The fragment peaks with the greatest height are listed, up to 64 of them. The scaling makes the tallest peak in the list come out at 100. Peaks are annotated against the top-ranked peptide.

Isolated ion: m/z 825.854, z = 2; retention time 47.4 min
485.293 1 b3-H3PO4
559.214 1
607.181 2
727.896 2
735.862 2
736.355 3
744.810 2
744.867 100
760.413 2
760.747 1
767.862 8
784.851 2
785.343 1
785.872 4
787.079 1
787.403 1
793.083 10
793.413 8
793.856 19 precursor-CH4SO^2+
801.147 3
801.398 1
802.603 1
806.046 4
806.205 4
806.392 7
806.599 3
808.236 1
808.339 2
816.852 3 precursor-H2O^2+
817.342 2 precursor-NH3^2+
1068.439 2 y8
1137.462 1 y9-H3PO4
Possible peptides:
#1 (+229.16)-SVS(+79.97)MNNM(+15.99)NC(+57.02)IR	less likely
#2 (+229.16)-SVS(+79.97)M(+15.99)NNMNC(+57.02)IR	less likely
#3 (+229.16)-S(+79.97)VSM(+15.99)NNMNC(+57.02)IR	less likely

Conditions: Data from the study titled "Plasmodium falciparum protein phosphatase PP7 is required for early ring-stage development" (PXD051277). The sample was sourced from Plasmodium falciparum 3D7. The sample: strain: 3D7 DiCre PP7-HA:loxP; material: schizonts (saponin-lysed parasite pellet); medium: RPMI 1640 with Albumax II in human erythrocytes; extract: SMOAC phosphopeptide enrichment, basic reversed-phase fractionation; tmt channels: vehicle (DMSO) vs rapamycin-induced PP7 disruption, 5 each; fraction: fraction 4. Proteins were proteolysed with trypsin. Spectra were recorded on Orbitrap Eclipse using CID fragmentation.